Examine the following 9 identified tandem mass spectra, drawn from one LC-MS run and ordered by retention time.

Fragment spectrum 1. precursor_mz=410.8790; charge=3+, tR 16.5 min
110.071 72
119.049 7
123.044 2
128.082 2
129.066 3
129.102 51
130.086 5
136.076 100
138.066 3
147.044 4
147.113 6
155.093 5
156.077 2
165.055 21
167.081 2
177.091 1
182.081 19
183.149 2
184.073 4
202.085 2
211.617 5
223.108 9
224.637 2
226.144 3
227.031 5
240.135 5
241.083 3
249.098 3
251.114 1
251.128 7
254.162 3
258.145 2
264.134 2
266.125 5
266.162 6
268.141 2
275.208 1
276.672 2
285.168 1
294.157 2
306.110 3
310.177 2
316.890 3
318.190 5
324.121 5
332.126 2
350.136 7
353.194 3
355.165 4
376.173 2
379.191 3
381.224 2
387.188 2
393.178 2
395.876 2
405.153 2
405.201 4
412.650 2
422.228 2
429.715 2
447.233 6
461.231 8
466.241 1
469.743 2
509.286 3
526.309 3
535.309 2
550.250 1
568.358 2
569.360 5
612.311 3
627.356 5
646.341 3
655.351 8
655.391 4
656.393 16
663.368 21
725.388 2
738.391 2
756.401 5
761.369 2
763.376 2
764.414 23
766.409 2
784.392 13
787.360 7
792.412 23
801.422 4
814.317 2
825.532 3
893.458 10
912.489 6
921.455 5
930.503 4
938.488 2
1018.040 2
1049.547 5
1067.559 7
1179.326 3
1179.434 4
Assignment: HQRIQEEKY - 0.99
Intensity explained: 48%
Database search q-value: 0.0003
Protein match: BCLAF1 and THRAP3 family member 3 (BCLAF3, A2AJT9)
Taxon: Homo sapiens
Precursor neutral mass: 1229.615 Da
Assignments: 110.071: imm H, 136.076: imm Y, 182.081: y1, 211.617: b3 2+, 240.135: internal EK-H2O, 249.098: b2-NH3, 258.145: internal EK, 266.125: b2, 285.168: internal QR, 310.177: y2, 387.188: internal EEK, 422.228: b3, 461.231: b7 2+, 526.309: internal QRIQ, 535.309: b4, 550.250: y4-H2O, 646.341: b5-NH3, 663.368: b5, 764.414: a6, 792.412: b6, 893.458: a7, 921.455: b7, 1049.547: b8

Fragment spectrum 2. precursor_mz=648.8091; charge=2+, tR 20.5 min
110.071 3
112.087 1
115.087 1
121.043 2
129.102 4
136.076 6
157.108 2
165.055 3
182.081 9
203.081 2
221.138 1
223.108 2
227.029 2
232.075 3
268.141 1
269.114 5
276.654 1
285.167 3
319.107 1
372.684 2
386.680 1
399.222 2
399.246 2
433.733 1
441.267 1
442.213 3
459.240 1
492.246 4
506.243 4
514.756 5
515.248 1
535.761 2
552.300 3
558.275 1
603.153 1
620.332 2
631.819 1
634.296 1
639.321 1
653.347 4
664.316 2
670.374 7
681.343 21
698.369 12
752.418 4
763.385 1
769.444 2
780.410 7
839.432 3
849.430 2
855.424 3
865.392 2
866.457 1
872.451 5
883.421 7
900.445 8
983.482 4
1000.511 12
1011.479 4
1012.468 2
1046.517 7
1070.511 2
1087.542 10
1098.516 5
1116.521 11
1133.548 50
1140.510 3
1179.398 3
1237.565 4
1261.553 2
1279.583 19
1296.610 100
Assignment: RQRQEVCQSY - 0.99
Intensity explained: 53%
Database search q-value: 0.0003
Protein match: Annexin A6 (ANXA6, P08133)
Taxon: Homo sapiens
Precursor neutral mass: 1295.604 Da
Assignments: 112.087: imm R-NH3, 136.076: imm Y, 182.081: y1, 268.141: b2-NH3, 269.114: y2, 285.167: b2, 319.107: internal CQS, 399.222: b6 2+, 441.267: b3, 442.213: b7-NH3 2+, 506.243: b8-NH3 2+, 514.756: b8 2+, 552.300: b4-NH3, 558.275: b9 2+, 670.374: a5, 681.343: b5-NH3, 698.369: b5, 780.410: b6-NH3, 872.451: a7, 883.421: b7-NH3, 900.445: b7, 1011.479: b8-NH3, 1098.516: b9-NH3, 1140.510: y9, 1296.610: precursor

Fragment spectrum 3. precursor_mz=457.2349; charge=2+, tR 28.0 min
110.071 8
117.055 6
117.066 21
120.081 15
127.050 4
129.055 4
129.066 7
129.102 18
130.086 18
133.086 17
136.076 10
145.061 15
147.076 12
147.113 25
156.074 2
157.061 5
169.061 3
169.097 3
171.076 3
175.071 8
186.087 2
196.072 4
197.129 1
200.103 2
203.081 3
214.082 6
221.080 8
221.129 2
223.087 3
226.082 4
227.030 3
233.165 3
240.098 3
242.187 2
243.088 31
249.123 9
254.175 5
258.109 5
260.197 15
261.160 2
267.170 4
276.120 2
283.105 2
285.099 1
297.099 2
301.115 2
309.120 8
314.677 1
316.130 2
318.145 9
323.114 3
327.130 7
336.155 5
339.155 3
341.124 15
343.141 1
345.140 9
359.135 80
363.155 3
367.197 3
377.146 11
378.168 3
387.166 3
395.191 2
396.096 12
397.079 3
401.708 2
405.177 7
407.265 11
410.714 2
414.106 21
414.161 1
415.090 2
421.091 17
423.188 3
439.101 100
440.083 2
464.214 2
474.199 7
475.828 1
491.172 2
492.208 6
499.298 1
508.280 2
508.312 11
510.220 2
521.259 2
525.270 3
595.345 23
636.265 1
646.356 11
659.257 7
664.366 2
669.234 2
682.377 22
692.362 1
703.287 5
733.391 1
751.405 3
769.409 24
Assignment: GSSSSTFIK - 0.99
Intensity explained: 32%
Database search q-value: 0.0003
Protein match: Platelet-derived growth factor receptor alpha (PDGFRA, P16234)
Taxon: Homo sapiens
Precursor neutral mass: 912.455 Da
Assignments: 117.066: a2, 120.081: imm F, 127.050: b2-H2O, 129.102: y1-H2O, 130.086: y1-NH3, 145.061: b2, 147.113: y1, 214.082: b3-H2O, 242.187: y2-H2O, 258.109: internal SST-H2O, 260.197: y2, 276.120: internal SST, 301.115: b4-H2O, 318.145: internal STF-H2O, 336.155: internal STF, 407.265: y3, 423.188: internal SSTF, 508.312: y4, 595.345: y5, 636.265: b7-H2O, 664.366: y6-H2O, 682.377: y6, 751.405: y7-H2O, 769.409: y7

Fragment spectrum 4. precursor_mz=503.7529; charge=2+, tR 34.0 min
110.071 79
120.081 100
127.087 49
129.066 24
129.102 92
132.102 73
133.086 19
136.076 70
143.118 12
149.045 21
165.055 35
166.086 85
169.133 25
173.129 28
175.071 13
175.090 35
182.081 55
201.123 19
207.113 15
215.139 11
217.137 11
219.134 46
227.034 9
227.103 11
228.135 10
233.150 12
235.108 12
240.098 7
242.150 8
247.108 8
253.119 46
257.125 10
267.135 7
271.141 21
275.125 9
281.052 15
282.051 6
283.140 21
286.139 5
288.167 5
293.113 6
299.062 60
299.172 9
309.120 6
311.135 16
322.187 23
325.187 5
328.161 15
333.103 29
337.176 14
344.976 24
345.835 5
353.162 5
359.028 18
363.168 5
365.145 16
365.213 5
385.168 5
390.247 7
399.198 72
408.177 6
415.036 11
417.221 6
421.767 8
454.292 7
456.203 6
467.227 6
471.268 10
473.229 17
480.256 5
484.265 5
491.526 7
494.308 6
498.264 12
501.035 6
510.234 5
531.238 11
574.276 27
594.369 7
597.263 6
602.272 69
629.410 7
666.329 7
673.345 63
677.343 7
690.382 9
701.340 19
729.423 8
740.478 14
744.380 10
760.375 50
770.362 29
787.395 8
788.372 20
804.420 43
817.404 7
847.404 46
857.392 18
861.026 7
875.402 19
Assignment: AMNREVSSL - 0.99
Intensity explained: 30%
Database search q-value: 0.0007
Protein match: Myosin-9 (MYH9, P35579)
Taxon: Homo sapiens
Precursor neutral mass: 1005.491 Da
Assignments: 132.102: y1, 175.090: a2, 201.123: y2-H2O, 219.134: y2, 337.176: y6-NH3 2+, 456.203: b4-NH3, 473.229: b4, 531.238: internal MNRE, 574.276: a5, 602.272: b5, 673.345: y6-NH3, 690.382: y6, 701.340: b6, 760.375: a7, 770.362: b7-H2O, 787.395: y7-NH3, 788.372: b7, 804.420: y7, 847.404: a8, 857.392: b8-H2O, 875.402: b8

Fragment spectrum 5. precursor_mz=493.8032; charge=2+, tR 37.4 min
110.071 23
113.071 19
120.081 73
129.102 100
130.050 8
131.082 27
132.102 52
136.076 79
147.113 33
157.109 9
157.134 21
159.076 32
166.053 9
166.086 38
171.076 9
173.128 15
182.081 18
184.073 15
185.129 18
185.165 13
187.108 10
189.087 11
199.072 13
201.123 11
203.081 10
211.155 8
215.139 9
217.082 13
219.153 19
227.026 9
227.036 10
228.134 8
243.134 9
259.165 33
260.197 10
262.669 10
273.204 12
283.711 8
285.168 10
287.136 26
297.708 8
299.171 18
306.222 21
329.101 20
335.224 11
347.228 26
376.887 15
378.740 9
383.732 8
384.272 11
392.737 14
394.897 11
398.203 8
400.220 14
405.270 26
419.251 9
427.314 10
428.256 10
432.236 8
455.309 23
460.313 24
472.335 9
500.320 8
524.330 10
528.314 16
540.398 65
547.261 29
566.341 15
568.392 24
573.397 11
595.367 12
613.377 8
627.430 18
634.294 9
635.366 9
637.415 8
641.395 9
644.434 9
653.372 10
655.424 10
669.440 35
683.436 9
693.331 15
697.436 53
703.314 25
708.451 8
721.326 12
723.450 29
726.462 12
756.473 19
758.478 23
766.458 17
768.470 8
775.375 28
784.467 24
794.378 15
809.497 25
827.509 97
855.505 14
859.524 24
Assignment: RVKALESAL - 0.90
Intensity explained: 27%
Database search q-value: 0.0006
Precursor neutral mass: 985.592 Da
Assignments: 132.102: y1, 185.129: y2-H2O, 219.153: b4-H2O 2+, 383.732: b7-H2O 2+, 384.272: b3, 392.737: b7 2+, 419.251: b8-H2O 2+, 427.314: a4, 428.256: b8 2+, 455.309: b4, 540.398: a5, 568.392: b5, 669.440: a6, 697.436: b6, 756.473: a7, 766.458: b7-H2O, 784.467: b7, 827.509: a8, 855.505: b8
Probable co-eluting peptide: RQFDSSTF [z=2] - 166.086: y1, 285.168: b2, 432.236: b3, 547.261: b4, 634.294: b5, 721.326: b6

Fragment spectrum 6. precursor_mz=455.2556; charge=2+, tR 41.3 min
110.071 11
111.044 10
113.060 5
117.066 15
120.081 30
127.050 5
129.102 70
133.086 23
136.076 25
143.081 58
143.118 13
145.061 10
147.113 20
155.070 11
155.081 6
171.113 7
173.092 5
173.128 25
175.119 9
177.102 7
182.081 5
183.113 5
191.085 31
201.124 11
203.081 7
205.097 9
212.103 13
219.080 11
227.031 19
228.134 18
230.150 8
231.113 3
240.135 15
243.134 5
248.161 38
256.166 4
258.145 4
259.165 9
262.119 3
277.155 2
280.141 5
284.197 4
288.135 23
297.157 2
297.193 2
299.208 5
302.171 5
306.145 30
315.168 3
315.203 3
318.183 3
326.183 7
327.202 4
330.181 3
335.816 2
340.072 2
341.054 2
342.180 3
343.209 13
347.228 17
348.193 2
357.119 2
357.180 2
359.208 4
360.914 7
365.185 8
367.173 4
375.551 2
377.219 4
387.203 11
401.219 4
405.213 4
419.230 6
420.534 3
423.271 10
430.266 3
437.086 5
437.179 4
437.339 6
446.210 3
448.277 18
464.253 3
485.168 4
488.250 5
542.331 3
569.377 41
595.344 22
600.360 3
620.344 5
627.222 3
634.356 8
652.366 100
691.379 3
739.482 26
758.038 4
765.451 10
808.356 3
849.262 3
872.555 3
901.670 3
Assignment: GSLGFTVTK - 0.99
Intensity explained: 43%
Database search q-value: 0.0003
Protein match: Tyrosine-protein phosphatase non-receptor type 13 (PTPN13, Q12923)
Taxon: Homo sapiens
Precursor neutral mass: 908.497 Da
Assignments: 117.066: a2, 120.081: imm F, 127.050: b2-H2O, 129.102: y1-H2O, 145.061: b2, 147.113: y1, 230.150: a3, 240.135: b3-H2O, 248.161: y2, 258.145: b3, 288.135: internal GFT-H2O, 297.157: b4-H2O, 302.171: internal TVT, 306.145: internal GFT, 315.168: b4, 318.183: internal LGF, 330.181: internal FTV-H2O, 347.228: y3, 348.193: internal FTV, 405.213: internal SLGF, 419.230: internal LGFT, 430.266: y4-H2O, 448.277: y4, 595.344: y5, 634.356: y6-H2O, 652.366: y6, 765.451: y7

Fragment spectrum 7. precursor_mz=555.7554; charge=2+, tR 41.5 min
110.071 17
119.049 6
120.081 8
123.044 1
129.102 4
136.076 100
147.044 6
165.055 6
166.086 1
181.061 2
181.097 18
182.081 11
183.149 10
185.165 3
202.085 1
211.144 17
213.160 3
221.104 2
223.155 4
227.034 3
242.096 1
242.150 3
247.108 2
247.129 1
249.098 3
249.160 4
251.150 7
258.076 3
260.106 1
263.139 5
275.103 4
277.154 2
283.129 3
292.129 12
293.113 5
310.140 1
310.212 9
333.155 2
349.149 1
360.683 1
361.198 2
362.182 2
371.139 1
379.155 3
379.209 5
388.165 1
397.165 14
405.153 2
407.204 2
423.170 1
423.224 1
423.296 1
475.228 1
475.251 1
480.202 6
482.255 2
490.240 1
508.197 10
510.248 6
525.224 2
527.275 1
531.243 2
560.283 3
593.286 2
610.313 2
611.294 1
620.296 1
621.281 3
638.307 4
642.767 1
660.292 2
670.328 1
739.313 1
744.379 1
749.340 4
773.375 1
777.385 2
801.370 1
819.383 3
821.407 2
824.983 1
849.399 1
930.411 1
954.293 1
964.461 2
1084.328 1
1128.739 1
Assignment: YQMQHLQY - 0.99
Intensity explained: 46%
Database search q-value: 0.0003
Protein match: GRB10-interacting GYF protein 2 (GIGYF2, Q6Y7W6)
Taxon: Homo sapiens
Precursor neutral mass: 1109.496 Da
Assignments: 110.071: imm H, 136.076: imm Y, 182.081: y1, 275.103: b2-NH3, 292.129: b2, 293.113: y2-NH3, 310.140: y2, 379.209: internal QHL, 388.165: internal QMQ, 397.165: internal MQH, 423.170: b3, 423.224: y3, 510.248: internal MQHL, 525.224: internal QMQH, 560.283: y4, 773.375: a6, 801.370: b6, 819.383: y6, 930.411: y7-NH3

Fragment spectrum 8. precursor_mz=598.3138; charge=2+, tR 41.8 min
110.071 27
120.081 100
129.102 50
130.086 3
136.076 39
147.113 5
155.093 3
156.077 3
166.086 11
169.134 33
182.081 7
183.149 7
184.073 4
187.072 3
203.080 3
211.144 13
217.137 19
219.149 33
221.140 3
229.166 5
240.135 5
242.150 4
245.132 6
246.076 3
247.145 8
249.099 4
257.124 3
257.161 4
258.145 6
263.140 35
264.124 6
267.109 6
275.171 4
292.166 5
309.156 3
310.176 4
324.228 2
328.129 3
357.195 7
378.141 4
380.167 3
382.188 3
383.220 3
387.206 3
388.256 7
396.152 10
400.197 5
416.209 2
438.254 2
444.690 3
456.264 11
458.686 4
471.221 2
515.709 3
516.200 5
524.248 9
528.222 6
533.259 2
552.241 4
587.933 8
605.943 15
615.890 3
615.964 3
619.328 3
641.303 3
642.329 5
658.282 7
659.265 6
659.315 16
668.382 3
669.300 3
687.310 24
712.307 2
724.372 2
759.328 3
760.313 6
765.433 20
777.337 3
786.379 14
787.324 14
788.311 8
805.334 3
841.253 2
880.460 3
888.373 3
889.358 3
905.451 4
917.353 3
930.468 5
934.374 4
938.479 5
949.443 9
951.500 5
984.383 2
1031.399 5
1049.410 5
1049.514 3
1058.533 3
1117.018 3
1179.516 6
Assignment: LMADPMKVYK - 0.90
Intensity explained: 20%
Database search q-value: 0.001
Protein match: Nuclear receptor corepressor 2 (NCOR2, Q9Y618)
Taxon: Homo sapiens
Precursor neutral mass: 1194.613 Da
Assignments: 129.102: y1-H2O, 130.086: y1-NH3, 136.076: imm Y, 147.113: y1, 217.137: a2, 245.132: b2, 292.166: y2-H2O, 310.176: y2, 383.220: y6 2+, 533.259: y9-NH3 2+, 668.382: y5, 765.433: y6, 880.460: y7, 951.500: y8, 1049.514: b9
Probable co-eluting peptide: FVYKEEHPF [z=2] - 166.086: y1, 247.145: b2, 263.140: y2, 400.197: y3, 658.282: y5, 786.379: y6, 949.443: y7

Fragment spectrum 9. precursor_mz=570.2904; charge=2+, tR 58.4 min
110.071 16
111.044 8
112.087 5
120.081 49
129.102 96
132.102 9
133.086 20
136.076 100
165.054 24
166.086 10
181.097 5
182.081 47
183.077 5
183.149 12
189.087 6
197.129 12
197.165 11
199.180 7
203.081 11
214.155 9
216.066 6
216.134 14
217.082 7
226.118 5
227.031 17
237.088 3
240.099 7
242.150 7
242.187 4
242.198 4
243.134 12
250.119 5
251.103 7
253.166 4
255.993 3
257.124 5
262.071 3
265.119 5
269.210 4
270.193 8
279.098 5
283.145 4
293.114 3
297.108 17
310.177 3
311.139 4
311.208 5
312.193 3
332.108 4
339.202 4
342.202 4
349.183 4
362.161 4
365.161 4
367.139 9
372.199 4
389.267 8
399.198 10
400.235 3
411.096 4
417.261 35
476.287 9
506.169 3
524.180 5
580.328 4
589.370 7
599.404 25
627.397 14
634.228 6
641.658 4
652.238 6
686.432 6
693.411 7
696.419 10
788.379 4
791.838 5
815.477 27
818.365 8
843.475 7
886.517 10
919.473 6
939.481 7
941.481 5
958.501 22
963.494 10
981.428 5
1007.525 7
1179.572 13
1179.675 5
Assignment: RIFPLSEDY - 0.99
Intensity explained: 41%
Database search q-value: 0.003
Protein match: Serglycin (SRGN, P10124)
Taxon: Homo sapiens
Precursor neutral mass: 1138.566 Da
Assignments: 112.087: imm R-NH3, 120.081: imm F, 136.076: imm Y, 182.081: y1, 242.198: a2, 253.166: b2-NH3, 270.193: b2, 279.098: y2-H2O, 297.108: y2, 332.108: internal SED, 389.267: a3, 400.235: b3-NH3, 417.261: b3, 599.404: a5, 627.397: b5, 696.419: b6-H2O, 815.477: a7, 843.475: b7, 941.481: b8-NH3, 958.501: b8

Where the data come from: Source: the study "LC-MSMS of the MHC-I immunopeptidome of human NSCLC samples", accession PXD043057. Taxon: Homo sapiens. Experimental condition: material: lung tumor tissue; clinical group: non-small cell lung carcinoma; extract: MHC class I immunoprecipitation (W6/32), eluted peptides. Digestion protocol: none (no protease). The mass spectrometer used for acquisition was orbitrap.